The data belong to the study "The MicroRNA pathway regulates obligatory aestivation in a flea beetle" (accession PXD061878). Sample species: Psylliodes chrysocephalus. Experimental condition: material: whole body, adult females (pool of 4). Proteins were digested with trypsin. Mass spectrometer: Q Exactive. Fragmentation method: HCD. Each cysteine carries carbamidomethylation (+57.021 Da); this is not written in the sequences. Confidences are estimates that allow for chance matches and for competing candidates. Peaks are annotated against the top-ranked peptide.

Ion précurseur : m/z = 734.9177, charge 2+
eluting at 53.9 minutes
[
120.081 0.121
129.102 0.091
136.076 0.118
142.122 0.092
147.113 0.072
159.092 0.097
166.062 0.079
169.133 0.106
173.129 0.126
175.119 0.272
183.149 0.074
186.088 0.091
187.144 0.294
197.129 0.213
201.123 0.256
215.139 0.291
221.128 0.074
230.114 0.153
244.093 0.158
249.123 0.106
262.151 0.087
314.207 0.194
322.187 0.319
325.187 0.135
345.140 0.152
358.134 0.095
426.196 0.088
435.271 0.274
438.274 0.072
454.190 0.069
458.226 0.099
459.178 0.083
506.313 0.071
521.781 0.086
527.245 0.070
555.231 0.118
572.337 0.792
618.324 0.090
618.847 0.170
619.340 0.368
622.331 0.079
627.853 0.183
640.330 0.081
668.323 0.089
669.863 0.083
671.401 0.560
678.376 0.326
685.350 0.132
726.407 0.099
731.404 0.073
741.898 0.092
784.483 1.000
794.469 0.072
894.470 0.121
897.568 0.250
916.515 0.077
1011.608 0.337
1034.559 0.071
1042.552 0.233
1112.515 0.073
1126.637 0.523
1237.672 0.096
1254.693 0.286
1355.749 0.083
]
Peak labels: {"y1 +R": 175.119, "y2 +F": 322.187, "y3 +I": 435.271, "y4 +H": 572.337, "y5 +V": 671.401, "y6 +L": 784.483, "y7 +I": 897.568, "y8 +N": 1011.608, "y8++": 506.313, "y9 +D": 1126.637, "y10 +Q": 1254.693, "y10++": 627.853, "y11 +T": 1355.749, "y11++": 678.376, "b2 +IT": 215.139, "b4 +QD": 458.226, "b6 +NI": 685.350, "b9 +LVH": 1034.559, "y10-NH3": 1237.672, "y10-H2O++": 618.847, "y10-NH3++": 619.340, "y11-NH3++": 669.863, "b2-H2O": 197.129, "b3-H2O": 325.187, "b6-NH3": 668.323, "a2": 187.144, "precursor-NH3++": 726.407, "internal TQ": 230.114, "internal QD": 244.093, "internal TQD": 345.140, "internal QDN": 358.134, "imm(F)": 120.081}
Proposed sequence: ITQDNILVHIFR, probability 99%
Modifications: none
Explained intensity: 71%
Source protein: Uncharacterized protein (PSYICH_LOCUS2143, A0A9P0CI49)
Position in protein: 97-108
Protein's organism: Psylliodes chrysocephalus
Precursor neutral mass: 1467.821 Da